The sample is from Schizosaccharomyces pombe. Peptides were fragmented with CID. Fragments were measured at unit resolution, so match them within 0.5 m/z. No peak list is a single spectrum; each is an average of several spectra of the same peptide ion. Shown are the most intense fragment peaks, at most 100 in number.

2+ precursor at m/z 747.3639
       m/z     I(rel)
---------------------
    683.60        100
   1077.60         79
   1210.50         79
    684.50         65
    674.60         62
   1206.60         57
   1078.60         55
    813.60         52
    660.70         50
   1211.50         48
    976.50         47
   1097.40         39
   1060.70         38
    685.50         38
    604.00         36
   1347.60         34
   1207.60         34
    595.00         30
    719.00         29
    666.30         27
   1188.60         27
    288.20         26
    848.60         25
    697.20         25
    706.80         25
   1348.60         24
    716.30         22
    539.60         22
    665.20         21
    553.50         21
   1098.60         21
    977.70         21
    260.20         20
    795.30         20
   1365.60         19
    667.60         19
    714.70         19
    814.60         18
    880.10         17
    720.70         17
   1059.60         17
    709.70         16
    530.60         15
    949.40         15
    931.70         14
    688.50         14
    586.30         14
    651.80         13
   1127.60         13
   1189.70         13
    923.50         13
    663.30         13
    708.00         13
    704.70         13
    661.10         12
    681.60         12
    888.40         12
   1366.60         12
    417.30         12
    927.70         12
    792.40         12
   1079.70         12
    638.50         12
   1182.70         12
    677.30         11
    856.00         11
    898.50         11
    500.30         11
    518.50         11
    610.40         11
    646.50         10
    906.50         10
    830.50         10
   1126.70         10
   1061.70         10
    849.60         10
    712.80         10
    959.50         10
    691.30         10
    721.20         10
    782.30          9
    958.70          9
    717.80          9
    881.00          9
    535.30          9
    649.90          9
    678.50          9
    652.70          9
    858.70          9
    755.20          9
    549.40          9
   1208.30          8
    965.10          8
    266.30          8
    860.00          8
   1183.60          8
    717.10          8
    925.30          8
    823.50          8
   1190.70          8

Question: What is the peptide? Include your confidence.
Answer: TWETYEMRIHK 0.99

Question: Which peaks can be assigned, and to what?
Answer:
260.20: a2
288.20: b2
417.30: b3
500.30: b4-H2O
535.30: y4-H2O
553.50: y4
604.00: y9 2+
663.30: b5-H2O
674.60: b10 2+
792.40: b6-H2O
813.60: y6
814.60: y6 isotope
976.50: y7
1077.60: y8
1078.60: y8 isotope
1097.40: b8
1098.60: b8 isotope
1206.60: y9
1207.60: y9 isotope
1210.50: b9
1211.50: b9 isotope
1347.60: b10
1348.60: b10 isotope

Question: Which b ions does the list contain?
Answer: b2, b3, b8, b9 and b10.

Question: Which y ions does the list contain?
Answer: y4, y6, y7, y8 and y9.

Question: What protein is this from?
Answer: Small ribosomal subunit protein uS10 (rps20, O74893), residues 76 to 86.

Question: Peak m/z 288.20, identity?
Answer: The identity of the m/z 288.20 peak is b2: the first 2 residues (TW), charge 1+.